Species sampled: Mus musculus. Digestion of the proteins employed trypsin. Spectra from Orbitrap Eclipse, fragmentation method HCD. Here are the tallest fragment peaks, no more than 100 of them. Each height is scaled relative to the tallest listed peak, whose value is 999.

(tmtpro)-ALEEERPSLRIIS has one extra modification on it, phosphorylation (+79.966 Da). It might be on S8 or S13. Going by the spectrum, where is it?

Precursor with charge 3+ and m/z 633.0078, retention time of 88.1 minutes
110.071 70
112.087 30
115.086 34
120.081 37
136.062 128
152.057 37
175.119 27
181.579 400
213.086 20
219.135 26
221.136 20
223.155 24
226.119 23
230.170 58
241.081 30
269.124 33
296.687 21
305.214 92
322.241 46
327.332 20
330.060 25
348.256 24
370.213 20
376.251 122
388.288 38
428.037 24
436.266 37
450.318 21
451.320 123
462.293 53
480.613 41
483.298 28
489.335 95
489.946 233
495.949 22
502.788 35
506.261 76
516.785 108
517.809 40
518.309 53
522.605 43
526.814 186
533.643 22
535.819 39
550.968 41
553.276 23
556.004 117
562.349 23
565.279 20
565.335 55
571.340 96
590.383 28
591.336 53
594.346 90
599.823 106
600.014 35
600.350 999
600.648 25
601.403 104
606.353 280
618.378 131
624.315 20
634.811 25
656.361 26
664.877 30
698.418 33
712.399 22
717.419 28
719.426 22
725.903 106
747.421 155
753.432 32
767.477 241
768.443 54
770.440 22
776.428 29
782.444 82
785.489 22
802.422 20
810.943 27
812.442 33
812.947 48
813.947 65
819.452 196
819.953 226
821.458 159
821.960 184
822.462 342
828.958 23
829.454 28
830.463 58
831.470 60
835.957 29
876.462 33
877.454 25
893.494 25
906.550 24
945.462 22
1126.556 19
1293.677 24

Site: S8. Peptide: (tmtpro)-ALEEERPS(ph)LRIIS. y2 at 219.135 and y5 at 601.403 will fit S8 but will not fit S13.

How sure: 0.99
Assignments: 600.35: precursor-H3PO4+++, 767.48: y7-H3PO4, 526.81: y9-H3PO4++, 747.42: b4, 618.38: b3, 376.25: b1, 516.79: b6++, 599.82: b8-H3PO4++, 601.40: y5, 489.34: b2, 305.21: cleaved tag, 591.34: y10-H3PO4++, 462.29: y8-H3PO4++, 876.46: b5, 112.09: Imm-R-NH3, 590.38: a3, 656.36: b9-H3PO4++, 219.14: y2, 348.26: a1, 712.40: y12-H3PO4++, 719.43: a4